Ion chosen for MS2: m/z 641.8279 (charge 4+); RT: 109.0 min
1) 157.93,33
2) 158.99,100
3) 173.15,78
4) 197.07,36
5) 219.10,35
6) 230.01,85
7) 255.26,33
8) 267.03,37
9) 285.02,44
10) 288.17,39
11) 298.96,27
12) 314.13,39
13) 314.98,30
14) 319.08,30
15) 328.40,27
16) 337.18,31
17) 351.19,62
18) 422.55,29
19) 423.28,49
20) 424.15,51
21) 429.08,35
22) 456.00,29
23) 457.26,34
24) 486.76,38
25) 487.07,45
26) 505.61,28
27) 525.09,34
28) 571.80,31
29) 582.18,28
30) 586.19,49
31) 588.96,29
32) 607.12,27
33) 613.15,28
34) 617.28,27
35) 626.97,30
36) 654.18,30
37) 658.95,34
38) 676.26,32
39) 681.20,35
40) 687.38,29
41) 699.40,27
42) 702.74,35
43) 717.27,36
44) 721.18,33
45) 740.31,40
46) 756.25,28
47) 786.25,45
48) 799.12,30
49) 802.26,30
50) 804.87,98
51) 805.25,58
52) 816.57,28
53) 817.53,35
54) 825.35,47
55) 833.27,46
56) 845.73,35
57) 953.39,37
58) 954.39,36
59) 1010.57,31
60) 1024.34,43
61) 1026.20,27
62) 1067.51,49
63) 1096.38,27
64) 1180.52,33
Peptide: no reliable match
Measured neutral mass: 2563.282 Da

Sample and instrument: Digest: trypsin. Fragmentation used: HCD. The fragment scans are low resolution (about ±0.5 m/z).